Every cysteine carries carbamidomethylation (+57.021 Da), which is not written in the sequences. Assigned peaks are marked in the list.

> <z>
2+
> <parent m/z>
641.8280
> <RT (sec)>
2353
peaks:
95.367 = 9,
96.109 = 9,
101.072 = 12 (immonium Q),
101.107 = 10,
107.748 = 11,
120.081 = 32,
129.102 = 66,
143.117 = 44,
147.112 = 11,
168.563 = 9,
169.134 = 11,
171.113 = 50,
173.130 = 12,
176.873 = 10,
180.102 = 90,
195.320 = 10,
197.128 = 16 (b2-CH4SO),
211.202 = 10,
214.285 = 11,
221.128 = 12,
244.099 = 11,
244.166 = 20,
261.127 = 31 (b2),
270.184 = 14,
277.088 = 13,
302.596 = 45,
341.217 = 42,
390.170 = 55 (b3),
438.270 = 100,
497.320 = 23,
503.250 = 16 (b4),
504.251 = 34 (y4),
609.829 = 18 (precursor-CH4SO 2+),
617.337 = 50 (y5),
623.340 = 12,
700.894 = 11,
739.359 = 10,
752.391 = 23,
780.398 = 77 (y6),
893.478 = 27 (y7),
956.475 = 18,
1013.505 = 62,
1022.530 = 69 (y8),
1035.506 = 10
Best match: LM(ox)ELYLSQNR - 99%
Modifications: oxidation on M2
Chemical formula: C55H91N15O18S
Mass error: +2.1 ppm
Backbone bonds with an ion: 5 of 9
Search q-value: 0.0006
Protein: Nephrocystin 3-like N-terminal domain-containing protein (ASPBRDRAFT_211648, A0A1L9U3L0)
Location: 1132-1141
Order not fixed by the main ion series: L1-M2, S7-R10
Probably co-isolated: GLVGGFENAPPPK [z=2] - 147.112 -> y1, 171.113 -> b2, 244.166 -> y2, 270.184 -> b3, 341.217 -> y3, 438.270 -> y4, 752.391 -> y7, 1013.505 -> y10

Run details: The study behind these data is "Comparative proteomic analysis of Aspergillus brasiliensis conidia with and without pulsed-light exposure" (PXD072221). Sample source (organism): Aspergillus brasiliensis CBS 101740. Sample details: strain: CBS 101740; material: conidia; treatment: untreated control; dose: 0 J/cm2. Cleavage enzyme: trypsin. Spectra from Q Exactive HF.